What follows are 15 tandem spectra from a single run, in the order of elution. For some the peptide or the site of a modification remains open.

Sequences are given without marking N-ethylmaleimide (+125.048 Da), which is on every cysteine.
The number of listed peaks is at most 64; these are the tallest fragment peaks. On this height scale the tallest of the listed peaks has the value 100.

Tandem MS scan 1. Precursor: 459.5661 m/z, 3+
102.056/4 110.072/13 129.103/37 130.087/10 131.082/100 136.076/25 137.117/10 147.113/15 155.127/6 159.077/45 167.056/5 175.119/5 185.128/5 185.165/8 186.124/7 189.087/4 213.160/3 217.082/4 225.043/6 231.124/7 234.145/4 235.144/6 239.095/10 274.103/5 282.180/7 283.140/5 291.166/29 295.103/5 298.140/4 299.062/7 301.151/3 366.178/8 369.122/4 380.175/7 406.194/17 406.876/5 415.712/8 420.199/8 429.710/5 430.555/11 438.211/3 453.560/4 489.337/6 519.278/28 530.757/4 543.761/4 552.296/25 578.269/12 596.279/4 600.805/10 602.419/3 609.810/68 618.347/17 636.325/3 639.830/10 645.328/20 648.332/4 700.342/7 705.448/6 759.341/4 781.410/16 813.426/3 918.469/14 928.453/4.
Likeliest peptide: SADGKHYVLN(+0.98)GSK (confidence 99%)
Calculated mass: 1375.6732 Da; Matched intensity: 77%; Neutral mass: 1375.676 Da
Labelled peaks: {"110.072": "imm(H)", "129.103": "y1-H2O", "130.087": "y1-NH3", "131.082": "a2", "136.076": "imm(Y)", "147.113": "y1", "159.077": "b2", "185.165": "internal VL-CO", "186.124": "internal GK", "213.160": "internal VL", "234.145": "y2", "274.103": "b3", "291.166": "y3", "301.151": "internal DGK", "380.175": "b7^2+", "406.194": "y4", "406.876": "y11^3+", "429.710": "b8^2+", "430.555": "y12^3+", "438.211": "internal DGKH", "453.560": "precursor-H2O^3+", "519.278": "y5", "543.761": "b10^2+", "552.296": "y10^2+", "578.269": "b6-H2O", "596.279": "b6", "600.805": "y11-H2O^2+", "609.810": "y11^2+", "618.347": "y6", "636.325": "y12-H2O^2+", "645.328": "y12^2+", "759.341": "b7", "781.410": "y7", "918.469": "y8"}

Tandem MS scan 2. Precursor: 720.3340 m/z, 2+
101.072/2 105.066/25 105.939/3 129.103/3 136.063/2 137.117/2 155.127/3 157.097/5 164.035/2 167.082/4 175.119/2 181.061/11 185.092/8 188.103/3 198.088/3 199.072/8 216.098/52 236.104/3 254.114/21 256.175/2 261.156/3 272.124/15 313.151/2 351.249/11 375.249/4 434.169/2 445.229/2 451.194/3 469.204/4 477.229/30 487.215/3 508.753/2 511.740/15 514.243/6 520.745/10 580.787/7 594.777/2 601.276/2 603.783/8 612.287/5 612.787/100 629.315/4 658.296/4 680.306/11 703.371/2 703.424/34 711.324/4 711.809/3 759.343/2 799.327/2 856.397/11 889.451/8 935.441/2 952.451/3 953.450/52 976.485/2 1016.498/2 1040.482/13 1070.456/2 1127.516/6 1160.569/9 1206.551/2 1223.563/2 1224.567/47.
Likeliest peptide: SQPSSPPTGSPM(+15.99)DK(+8.01) (confidence 99%)
Calculated mass: 1438.6490 Da; Matched intensity: 76%; Species: Drosophila melanogaster; Neutral mass: 1438.653 Da
Labelled peaks: {"101.072": "imm(Q)", "137.117": "y1-H2O", "155.127": "y1", "157.097": "internal PS-CO", "167.082": "internal PS-H2O", "185.092": "internal PS", "188.103": "a2", "198.088": "b2-H2O", "199.072": "b2-NH3", "216.098": "b2", "254.114": "internal PSS-H2O", "272.124": "internal PSS", "313.151": "b3", "445.229": "y9-CH4SO^2+", "469.204": "b5-H2O", "477.229": "y9^2+", "487.215": "b5", "511.740": "y10-H2O^2+", "514.243": "y4", "520.745": "y10^2+", "580.787": "y12-CH4SO^2+", "601.276": "y5", "603.783": "y12-H2O^2+", "612.787": "y12^2+", "658.296": "y6", "711.324": "precursor-H2O^2+", "759.343": "y7", "856.397": "y8", "889.451": "y9-CH4SO", "935.441": "y9-H2O", "953.450": "y9", "976.485": "y10-CH4SO", "1040.482": "y10", "1127.516": "y11", "1160.569": "y12-CH4SO", "1206.551": "y12-H2O", "1224.567": "y12"}

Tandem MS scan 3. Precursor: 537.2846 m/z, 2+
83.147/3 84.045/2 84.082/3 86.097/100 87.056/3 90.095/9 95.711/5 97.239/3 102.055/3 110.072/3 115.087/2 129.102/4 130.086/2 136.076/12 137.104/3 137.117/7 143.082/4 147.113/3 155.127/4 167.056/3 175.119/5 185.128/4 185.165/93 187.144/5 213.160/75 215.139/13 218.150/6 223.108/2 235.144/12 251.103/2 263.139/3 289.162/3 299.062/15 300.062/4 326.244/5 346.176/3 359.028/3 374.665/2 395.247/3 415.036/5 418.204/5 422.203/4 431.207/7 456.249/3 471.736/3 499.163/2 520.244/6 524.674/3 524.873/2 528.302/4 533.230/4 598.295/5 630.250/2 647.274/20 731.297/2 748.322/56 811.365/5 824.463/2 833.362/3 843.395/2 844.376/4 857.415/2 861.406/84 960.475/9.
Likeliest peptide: IVITNDQ(+0.98)NR (confidence 95%)
Calculated mass: 1072.5513 Da; Matched intensity: 75%; Neutral mass: 1072.555 Da
Labelled peaks: {"86.097": "imm(L/I)", "87.056": "imm(N)", "175.119": "y1", "185.165": "a2", "187.144": "internal IT-CO", "213.160": "b2", "215.139": "internal IT", "289.162": "y2", "326.244": "b3", "374.665": "y6^2+", "418.204": "y3", "422.203": "y7-H2O^2+", "431.207": "y7^2+", "471.736": "y8-H2O^2+", "533.230": "y4", "630.250": "y5-NH3", "647.274": "y5", "731.297": "y6-NH3", "748.322": "y6", "843.395": "y7-H2O", "844.376": "y7-NH3", "861.406": "y7", "960.475": "y8"}

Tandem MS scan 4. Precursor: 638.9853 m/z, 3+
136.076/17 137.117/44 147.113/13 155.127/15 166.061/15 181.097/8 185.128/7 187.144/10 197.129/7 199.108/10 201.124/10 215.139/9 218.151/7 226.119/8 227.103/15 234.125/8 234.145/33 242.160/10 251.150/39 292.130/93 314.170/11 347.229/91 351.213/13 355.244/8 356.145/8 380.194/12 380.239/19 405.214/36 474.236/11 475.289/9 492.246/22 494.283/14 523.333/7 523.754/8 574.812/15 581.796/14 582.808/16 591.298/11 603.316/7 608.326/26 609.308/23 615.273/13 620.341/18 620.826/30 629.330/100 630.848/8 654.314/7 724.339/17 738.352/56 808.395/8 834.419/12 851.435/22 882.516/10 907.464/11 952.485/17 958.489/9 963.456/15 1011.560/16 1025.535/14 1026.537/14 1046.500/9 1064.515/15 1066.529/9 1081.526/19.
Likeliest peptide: AK(+8.01)GQTNPEETLEDNPQK(+8.01) (confidence 99%)
Calculated mass: 1913.9301 Da; Matched intensity: 28%; Species: Drosophila melanogaster; Neutral mass: 1913.934 Da
Labelled peaks: {"137.117": "y1-H2O", "155.127": "y1", "356.145": "internal PEE", "380.239": "y3", "494.283": "b5", "523.754": "b10-H2O^2+", "591.298": "b6-NH3", "608.326": "b6", "609.308": "y5", "654.314": "y11^2+", "738.352": "y6", "834.419": "b8", "851.435": "y7", "952.485": "y8", "963.456": "b9", "1046.500": "b10-H2O", "1064.515": "b10", "1081.526": "y9"}

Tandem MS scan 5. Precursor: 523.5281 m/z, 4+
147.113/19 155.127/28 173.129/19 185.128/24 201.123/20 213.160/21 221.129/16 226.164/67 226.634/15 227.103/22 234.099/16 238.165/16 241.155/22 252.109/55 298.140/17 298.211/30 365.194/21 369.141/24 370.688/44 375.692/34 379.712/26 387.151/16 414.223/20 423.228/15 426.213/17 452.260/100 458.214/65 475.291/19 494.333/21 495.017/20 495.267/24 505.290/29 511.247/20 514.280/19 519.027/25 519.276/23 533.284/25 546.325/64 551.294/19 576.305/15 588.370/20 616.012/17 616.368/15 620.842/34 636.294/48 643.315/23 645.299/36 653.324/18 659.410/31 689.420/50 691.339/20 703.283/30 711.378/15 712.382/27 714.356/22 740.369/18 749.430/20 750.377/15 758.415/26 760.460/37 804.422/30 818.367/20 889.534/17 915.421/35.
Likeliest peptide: GGHLSVYHSTYSITK(+8.01)PEAK(+8.01) (confidence 99%)
Calculated mass: 2090.0768 Da; Matched intensity: 47%; Species: Drosophila melanogaster; Neutral mass: 2090.083 Da
Labelled peaks: {"155.127": "y1", "173.129": "internal LS-CO", "201.123": "internal LS", "226.164": "y2", "226.634": "y4^2+", "227.103": "internal PE", "234.099": "b3-H2O", "238.165": "internal TK(+8.01)", "252.109": "b3", "298.140": "internal PEA", "365.194": "b4", "426.213": "b8^2+", "452.260": "y4", "495.017": "y17^4+", "495.267": "y17^4+ iso1", "511.247": "b10-H2O^2+", "519.027": "precursor-H2O^4+", "519.276": "precursor-H2O^4+ iso1", "533.284": "b6-H2O", "551.294": "b6", "576.305": "y15^3+", "588.370": "y5", "620.842": "y11^2+", "636.294": "b12-H2O^2+", "645.299": "b12^2+", "689.420": "y6", "714.356": "b7", "889.534": "y8"}

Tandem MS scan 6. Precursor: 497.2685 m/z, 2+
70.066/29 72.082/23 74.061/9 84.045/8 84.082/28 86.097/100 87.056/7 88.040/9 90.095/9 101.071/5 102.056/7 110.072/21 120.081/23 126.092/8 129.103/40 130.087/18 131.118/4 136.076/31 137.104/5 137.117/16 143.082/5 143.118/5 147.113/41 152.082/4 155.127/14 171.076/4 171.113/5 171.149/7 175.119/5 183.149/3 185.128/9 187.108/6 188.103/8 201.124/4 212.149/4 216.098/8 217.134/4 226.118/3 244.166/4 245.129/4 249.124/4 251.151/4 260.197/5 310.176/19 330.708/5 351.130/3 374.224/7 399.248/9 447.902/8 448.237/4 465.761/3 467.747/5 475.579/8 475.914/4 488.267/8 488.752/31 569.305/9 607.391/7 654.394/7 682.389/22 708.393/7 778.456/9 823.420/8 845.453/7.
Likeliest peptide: (+42.01)-KDFETALK (confidence 45%)
Neutral mass: 992.522 Da
Labelled peaks: {"74.061": "imm(T)", "84.045": "imm(E-H2O)", "84.082": "imm(K-NH3)", "86.097": "imm(L/I)", "88.040": "imm(D)", "102.056": "imm(E)", "120.081": "imm(F)", "129.103": "y1-H2O", "130.087": "y1-NH3", "143.118": "a1", "147.113": "y1", "171.113": "b1", "260.197": "y2", "488.752": "precursor-NH3^2+", "708.393": "y6", "823.420": "y7"}

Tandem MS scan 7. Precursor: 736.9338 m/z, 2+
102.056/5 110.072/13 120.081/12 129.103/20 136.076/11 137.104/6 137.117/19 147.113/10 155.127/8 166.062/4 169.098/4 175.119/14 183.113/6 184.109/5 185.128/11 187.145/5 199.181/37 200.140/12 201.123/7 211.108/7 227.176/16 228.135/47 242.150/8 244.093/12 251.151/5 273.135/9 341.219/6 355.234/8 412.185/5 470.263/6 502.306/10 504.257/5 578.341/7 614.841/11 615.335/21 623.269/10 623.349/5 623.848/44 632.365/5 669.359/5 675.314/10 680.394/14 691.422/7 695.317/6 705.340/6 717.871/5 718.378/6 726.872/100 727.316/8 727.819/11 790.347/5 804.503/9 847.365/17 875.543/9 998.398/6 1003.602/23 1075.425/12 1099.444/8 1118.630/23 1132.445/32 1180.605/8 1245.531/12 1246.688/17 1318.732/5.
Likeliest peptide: IIQDGAALLR(+10.01)QEK(+8.01) (confidence 99%)
Calculated mass: 1471.8477 Da; Matched intensity: 38%; Species: Drosophila melanogaster; Neutral mass: 1471.853 Da
Labelled peaks: {"102.056": "imm(E)", "137.117": "y1-H2O", "155.127": "y1", "199.181": "a2", "227.176": "b2", "244.093": "internal DGA", "355.234": "b3", "470.263": "b4", "502.306": "y9^2+", "578.341": "y4", "614.841": "y11-H2O^2+", "615.335": "y11-NH3^2+", "623.848": "y11^2+", "669.359": "b7", "680.394": "y12^2+", "691.422": "y5", "804.503": "y6", "875.543": "y7", "1003.602": "y9", "1118.630": "y10", "1246.688": "y11", "1318.732": "b12"}

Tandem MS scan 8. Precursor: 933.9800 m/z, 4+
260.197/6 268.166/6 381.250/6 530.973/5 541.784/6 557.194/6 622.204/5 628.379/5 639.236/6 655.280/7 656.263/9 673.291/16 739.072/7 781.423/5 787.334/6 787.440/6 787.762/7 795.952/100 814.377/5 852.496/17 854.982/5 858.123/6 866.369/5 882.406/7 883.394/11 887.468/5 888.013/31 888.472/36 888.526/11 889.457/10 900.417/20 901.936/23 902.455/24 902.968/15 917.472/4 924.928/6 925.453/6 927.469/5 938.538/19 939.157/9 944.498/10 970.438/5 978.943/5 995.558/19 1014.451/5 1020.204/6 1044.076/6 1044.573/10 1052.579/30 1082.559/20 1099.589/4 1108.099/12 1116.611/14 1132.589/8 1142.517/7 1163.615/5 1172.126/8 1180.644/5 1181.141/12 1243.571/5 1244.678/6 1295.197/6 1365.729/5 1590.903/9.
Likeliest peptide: SGSGNGNVNINQTQQQNNTAIPAVIKPQGGDRPDIK as its M+2 isotope (confidence 90%)
Calculated mass: 3729.8783 Da; Matched intensity: 66%; Neutral mass: 3731.891 Da (M+2 peak)
Labelled peaks: {"260.197": "y2", "268.166": "internal PAV", "381.250": "internal IPAV", "530.973": "y15^3+", "541.784": "y10^2+", "557.194": "b7-NH3", "628.379": "y5", "655.280": "b8-H2O", "656.263": "b8-NH3", "673.291": "b8", "787.334": "b9", "795.952": "y15^2+", "852.496": "y16^2+", "882.406": "b10-H2O", "883.394": "b10-NH3", "888.013": "y17^2+", "900.417": "b10", "938.538": "y18^2+", "944.498": "y26^3+", "995.558": "y19^2+", "1014.451": "b11", "1020.204": "y28^3+", "1044.076": "y20-NH3^2+", "1044.573": "y20-NH3^2+ iso1", "1052.579": "y20^2+", "1082.559": "y10", "1108.099": "y21-NH3^2+", "1116.611": "y21^2+", "1142.517": "b12", "1172.126": "y22-NH3^2+", "1180.644": "y22^2+", "1181.141": "y22^2+ iso1", "1243.571": "b13", "1244.678": "y23^2+", "1295.197": "y24^2+", "1590.903": "y15"}

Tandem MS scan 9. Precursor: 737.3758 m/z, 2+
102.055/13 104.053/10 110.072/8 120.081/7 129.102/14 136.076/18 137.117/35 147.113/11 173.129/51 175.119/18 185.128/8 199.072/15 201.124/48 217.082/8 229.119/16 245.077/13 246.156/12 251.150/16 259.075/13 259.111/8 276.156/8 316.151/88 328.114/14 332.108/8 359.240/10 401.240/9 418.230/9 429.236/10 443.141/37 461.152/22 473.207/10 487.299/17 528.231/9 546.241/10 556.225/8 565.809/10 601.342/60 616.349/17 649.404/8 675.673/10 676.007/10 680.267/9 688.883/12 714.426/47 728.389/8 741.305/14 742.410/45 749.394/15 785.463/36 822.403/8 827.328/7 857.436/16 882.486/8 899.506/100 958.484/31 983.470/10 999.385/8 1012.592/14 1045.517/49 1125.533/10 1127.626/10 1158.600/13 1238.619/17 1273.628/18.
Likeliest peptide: ESEDINAINGALAR as its M+1 isotope (confidence 99%)
Calculated mass: 1471.7267 Da; Matched intensity: 38%; Species: Drosophila melanogaster; Neutral mass: 1472.737 Da (M+1 peak)
Labelled peaks: {"102.055": "a1", "175.119": "y1", "199.072": "b2-H2O", "217.082": "b2", "246.156": "y2", "328.114": "b3-H2O", "332.108": "internal SED", "359.240": "y3", "443.141": "b4-H2O", "461.152": "b4", "487.299": "y5", "556.225": "b5-H2O", "601.342": "y6", "714.426": "y7", "741.305": "b7-H2O", "785.463": "y8", "882.486": "y9-NH3", "899.506": "y9", "1012.592": "y10", "1127.626": "y11"}

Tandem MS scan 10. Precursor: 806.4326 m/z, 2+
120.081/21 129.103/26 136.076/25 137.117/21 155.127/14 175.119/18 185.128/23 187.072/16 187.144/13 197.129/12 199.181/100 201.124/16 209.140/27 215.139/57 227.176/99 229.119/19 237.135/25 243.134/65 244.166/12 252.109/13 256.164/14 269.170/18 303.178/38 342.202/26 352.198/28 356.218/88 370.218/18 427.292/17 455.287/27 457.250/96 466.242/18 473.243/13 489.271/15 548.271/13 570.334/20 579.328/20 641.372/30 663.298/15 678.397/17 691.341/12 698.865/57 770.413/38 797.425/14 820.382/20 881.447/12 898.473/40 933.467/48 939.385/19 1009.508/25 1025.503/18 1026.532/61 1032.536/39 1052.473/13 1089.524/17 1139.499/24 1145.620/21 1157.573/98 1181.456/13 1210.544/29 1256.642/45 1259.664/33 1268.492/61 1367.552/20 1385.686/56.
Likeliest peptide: ILEVMQQEAISTNK(+8.01) (confidence 99%)
Calculated mass: 1610.8429 Da; Matched intensity: 59%; Species: Drosophila melanogaster; Neutral mass: 1610.851 Da
Labelled peaks: {"137.117": "y1-H2O", "155.127": "y1", "185.128": "internal AI", "199.181": "a2", "201.124": "internal IS", "215.139": "internal LE-CO", "227.176": "b2", "229.119": "internal EV", "243.134": "internal LE", "269.170": "y2", "342.202": "internal LEV", "356.218": "b3", "370.218": "y3", "427.292": "a4", "455.287": "b4", "457.250": "y4", "473.243": "internal LEVM", "570.334": "y5", "641.372": "y6", "770.413": "y7", "797.425": "precursor-H2O^2+", "881.447": "y8-NH3", "898.473": "y8", "1009.508": "y9-NH3", "1025.503": "b9-NH3", "1026.532": "y9", "1157.573": "y10", "1256.642": "y11", "1385.686": "y12"}

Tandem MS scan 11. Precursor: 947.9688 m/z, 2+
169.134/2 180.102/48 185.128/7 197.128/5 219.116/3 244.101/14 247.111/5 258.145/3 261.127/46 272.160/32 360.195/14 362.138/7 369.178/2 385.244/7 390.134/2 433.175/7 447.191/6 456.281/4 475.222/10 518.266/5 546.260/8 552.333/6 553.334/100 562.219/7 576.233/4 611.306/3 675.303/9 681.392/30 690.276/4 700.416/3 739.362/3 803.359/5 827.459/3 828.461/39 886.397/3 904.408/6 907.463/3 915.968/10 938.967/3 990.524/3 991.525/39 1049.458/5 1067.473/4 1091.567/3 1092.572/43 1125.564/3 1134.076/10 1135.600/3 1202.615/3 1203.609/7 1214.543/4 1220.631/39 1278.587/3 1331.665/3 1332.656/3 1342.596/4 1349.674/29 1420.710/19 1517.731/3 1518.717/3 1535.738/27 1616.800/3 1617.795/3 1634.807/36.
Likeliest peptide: IM(+15.99)VDAEQTYFQPAISR(+10.01) (confidence 99%)
Calculated mass: 1893.9170 Da; Matched intensity: 83%; Species: Drosophila melanogaster; Neutral mass: 1893.923 Da
Labelled peaks: {"185.128": "y1", "197.128": "b2-CH4SO", "219.116": "internal M(+15.99)V-CO", "247.111": "internal M(+15.99)V", "261.127": "b2", "272.160": "y2", "360.195": "b3", "362.138": "internal M(+15.99)VD", "385.244": "y3", "433.175": "internal M(+15.99)VDA", "456.281": "y4", "475.222": "b4", "518.266": "a5", "546.260": "b5", "553.334": "y5", "611.306": "b6-CH4SO", "675.303": "b6", "681.392": "y6", "739.362": "b7-CH4SO", "803.359": "b7", "828.461": "y7", "886.397": "b8-H2O", "904.408": "b8", "915.968": "precursor-CH4SO^2+", "938.967": "precursor-H2O^2+", "991.525": "y8", "1049.458": "b9-H2O", "1067.473": "b9", "1092.572": "y9", "1202.615": "y10-H2O", "1203.609": "y10-NH3", "1214.543": "b10", "1220.631": "y10", "1331.665": "y11-H2O", "1332.656": "y11-NH3", "1342.596": "b11", "1349.674": "y11", "1420.710": "y12", "1517.731": "y13-H2O", "1518.717": "y13-NH3", "1535.738": "y13", "1616.800": "y14-H2O", "1617.795": "y14-H2O iso1", "1634.807": "y14"}

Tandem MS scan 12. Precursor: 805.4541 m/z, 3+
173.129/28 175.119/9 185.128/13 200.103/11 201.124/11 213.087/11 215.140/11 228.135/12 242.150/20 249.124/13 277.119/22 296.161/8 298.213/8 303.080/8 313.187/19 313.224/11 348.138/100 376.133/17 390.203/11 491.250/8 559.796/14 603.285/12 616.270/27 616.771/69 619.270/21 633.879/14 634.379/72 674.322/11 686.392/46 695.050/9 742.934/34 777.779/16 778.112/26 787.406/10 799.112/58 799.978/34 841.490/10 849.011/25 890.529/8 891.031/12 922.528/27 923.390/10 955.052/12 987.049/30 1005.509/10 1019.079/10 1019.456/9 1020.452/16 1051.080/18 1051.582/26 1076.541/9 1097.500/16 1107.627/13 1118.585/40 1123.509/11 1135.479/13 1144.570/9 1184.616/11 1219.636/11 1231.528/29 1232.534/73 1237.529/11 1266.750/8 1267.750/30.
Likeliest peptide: QALQEM(+15.99)VILPSVRPELFTGLR as its M+1 isotope (confidence 90%)
Calculated mass: 2412.3199 Da; Matched intensity: 29%; Species: Drosophila melanogaster; Neutral mass: 2413.340 Da (M+1 peak)
Labelled peaks: {"175.119": "y1", "200.103": "b2", "296.161": "b3-NH3", "313.187": "b3", "390.203": "internal ELF", "491.250": "internal ELFT", "686.392": "y12^2+", "742.934": "y13^2+", "799.112": "precursor-H2O^3+", "849.011": "y15^2+", "890.529": "y16-CH4SO^2+", "891.031": "y16-CH4SO^2+ iso1", "922.528": "y16^2+", "955.052": "y17-CH4SO^2+", "987.049": "y17^2+", "1019.079": "y18-CH4SO^2+", "1051.080": "y18^2+", "1051.582": "y18^2+ iso1", "1107.627": "y19^2+"}

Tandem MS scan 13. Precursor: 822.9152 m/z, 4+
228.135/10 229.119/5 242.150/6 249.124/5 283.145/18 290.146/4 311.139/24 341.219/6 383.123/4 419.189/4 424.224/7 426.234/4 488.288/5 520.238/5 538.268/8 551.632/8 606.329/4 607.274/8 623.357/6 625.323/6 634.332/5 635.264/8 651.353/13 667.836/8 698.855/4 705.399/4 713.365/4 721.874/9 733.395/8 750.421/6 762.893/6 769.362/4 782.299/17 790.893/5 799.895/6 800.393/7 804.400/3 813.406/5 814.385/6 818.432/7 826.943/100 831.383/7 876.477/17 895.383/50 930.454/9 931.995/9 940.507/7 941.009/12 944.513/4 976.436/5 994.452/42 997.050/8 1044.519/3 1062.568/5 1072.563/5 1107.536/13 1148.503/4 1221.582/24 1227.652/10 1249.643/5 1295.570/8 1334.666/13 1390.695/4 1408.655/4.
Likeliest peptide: TKDDFPSGNWFIQVPITNPELATFEHRK as its M+1 isotope (confidence 50%); TKDDFPSGNWFIQ(+0.98)VPITNPELATFEHRK (confidence 40%)
The extra dalton could be deamidation or an isotope peak.
Species: Drosophila melanogaster; Neutral mass: 3287.632 Da (M+1 peak)
Labelled peaks (top candidate): {"341.219": "internal IQV", "426.234": "internal PITN", "488.288": "internal FIQV", "551.632": "y14^3+", "607.274": "b5", "713.365": "y12-NH3^2+", "721.874": "y12^2+", "818.432": "y14-NH3^2+", "826.943": "y14^2+", "876.477": "y15^2+", "931.995": "y16-NH3^2+", "940.507": "y16^2+", "941.009": "y16^2+ iso1", "997.050": "y17^2+", "1148.503": "b10", "1227.652": "y10", "1295.570": "b11", "1408.655": "b12"}

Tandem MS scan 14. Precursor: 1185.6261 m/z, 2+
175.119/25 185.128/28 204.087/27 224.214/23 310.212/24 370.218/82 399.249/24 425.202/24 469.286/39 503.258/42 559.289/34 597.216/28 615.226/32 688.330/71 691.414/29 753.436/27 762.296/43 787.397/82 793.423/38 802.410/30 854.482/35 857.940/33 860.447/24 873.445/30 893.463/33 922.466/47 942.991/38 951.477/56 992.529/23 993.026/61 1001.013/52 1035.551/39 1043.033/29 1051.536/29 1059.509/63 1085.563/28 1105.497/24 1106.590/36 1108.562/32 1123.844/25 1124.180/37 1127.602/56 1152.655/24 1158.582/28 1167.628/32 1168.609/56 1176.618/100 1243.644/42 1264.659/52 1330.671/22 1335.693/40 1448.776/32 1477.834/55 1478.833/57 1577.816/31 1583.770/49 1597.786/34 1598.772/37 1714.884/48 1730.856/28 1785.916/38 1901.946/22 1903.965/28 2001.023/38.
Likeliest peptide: SLADVVAHEIAHSWTGNLVTNK(+8.01) (confidence 99%)
Calculated mass: 2369.2219 Da; Matched intensity: 50%; Neutral mass: 2369.238 Da
Labelled peaks: {"185.128": "internal LA", "370.218": "y3", "469.286": "y4", "753.436": "y7", "793.423": "b8", "854.482": "y8", "857.940": "y15^2+", "893.463": "y16^2+", "922.466": "b9", "942.991": "y17^2+", "951.477": "b18^2+", "992.529": "y18^2+", "1001.013": "b19^2+", "1035.551": "b10", "1043.033": "b20-NH3^2+", "1051.536": "b20^2+", "1085.563": "y20^2+", "1106.590": "b11", "1108.562": "b21^2+", "1127.602": "y10", "1176.618": "precursor-H2O^2+", "1243.644": "b12", "1264.659": "y11", "1330.671": "b13", "1335.693": "y12", "1448.776": "y13", "1577.816": "y14", "1714.884": "y15", "1785.916": "y16", "1901.946": "b18", "2001.023": "b19"}

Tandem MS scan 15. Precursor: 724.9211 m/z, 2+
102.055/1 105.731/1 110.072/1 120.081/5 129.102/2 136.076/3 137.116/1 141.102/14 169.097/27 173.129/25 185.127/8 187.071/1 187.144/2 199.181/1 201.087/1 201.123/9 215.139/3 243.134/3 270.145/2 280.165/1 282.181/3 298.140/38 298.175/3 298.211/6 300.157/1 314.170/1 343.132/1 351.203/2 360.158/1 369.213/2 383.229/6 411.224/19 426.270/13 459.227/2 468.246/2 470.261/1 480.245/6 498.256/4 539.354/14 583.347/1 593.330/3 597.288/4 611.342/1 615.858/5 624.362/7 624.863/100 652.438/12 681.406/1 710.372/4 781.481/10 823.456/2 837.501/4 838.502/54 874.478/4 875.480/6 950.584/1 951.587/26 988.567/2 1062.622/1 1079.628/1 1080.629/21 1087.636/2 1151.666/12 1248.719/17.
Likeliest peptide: SLPAELGELIQLR(+10.01) (confidence 99%)
Calculated mass: 1447.8274 Da; Matched intensity: 88%; Species: Drosophila melanogaster; Neutral mass: 1447.828 Da
Labelled peaks: {"102.055": "imm(E)", "141.102": "internal PA-CO", "169.097": "internal PA", "173.129": "a2", "185.127": "y1", "187.071": "internal GE", "201.087": "internal AE", "201.123": "b2", "215.139": "internal EL-CO", "243.134": "internal EL", "280.165": "b3-H2O", "282.181": "internal LPA", "298.140": "internal PAE", "298.175": "b3", "298.211": "y2", "300.157": "internal ELG", "314.170": "internal AEL", "351.203": "b4-H2O", "369.213": "b4", "411.224": "internal LPAE", "426.270": "y3", "468.246": "internal PAELG", "470.261": "a5", "480.245": "b5-H2O", "498.256": "b5", "539.354": "y4", "583.347": "a6", "593.330": "b6-H2O", "597.288": "internal PAELGE", "611.342": "b6", "615.858": "y11-H2O^2+", "624.863": "y11^2+", "652.438": "y5", "681.406": "y12^2+", "781.481": "y6", "838.502": "y7", "951.587": "y8", "1062.622": "y9-H2O", "1080.629": "y9", "1151.666": "y10", "1248.719": "y11"}

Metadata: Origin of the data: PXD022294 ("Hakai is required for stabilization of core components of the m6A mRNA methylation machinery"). In terms of species, the sample is from Drosophila melanogaster. Sample conditions: strain: S2R+; material: cells; silac mix: Hakai knockdown (heavy) vs lacZ control knockdown (light), forward. Proteins were proteolysed with trypsin. Setup: Q Exactive Plus, HCD.